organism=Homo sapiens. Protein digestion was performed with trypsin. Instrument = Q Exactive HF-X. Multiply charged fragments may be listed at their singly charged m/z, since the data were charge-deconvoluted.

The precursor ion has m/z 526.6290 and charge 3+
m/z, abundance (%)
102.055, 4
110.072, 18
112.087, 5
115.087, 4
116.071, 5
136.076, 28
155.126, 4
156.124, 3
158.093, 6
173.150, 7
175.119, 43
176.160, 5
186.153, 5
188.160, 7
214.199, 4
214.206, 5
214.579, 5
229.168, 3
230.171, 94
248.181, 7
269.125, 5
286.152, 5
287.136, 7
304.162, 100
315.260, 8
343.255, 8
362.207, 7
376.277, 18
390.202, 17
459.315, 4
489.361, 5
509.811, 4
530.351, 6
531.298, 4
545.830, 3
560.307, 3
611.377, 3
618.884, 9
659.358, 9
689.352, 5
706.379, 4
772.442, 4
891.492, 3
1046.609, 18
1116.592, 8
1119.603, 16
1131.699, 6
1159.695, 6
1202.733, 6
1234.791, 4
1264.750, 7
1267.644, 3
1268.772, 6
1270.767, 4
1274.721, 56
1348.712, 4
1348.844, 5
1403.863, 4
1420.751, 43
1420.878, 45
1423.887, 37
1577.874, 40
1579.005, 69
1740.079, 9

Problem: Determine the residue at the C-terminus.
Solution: R (arginine).

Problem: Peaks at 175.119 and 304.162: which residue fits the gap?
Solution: Gap of 129.043 observed, consistent with residue mass 129.043 for glutamate (E).

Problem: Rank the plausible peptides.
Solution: (+229.16)-C(+57.02)IGEK(+229.16)LDER
Assignment confidence: confident

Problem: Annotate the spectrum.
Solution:
* 102.055 = imm. E
* 112.087 = imm. R-NH3
* 158.093 = y1-NH3
* 175.119 = y1
* 230.171 = intact tag
* 286.152 = y2-H2O
* 287.136 = y2-NH3
* 304.162 = y2
* 362.207 = a1
* 390.202 = b1
* 560.307 = b3
* 689.352 = b4
* 1046.609 = b5
* 1131.699 = a6
* 1159.695 = b6
* 1274.721 = b7
* 1577.874 = p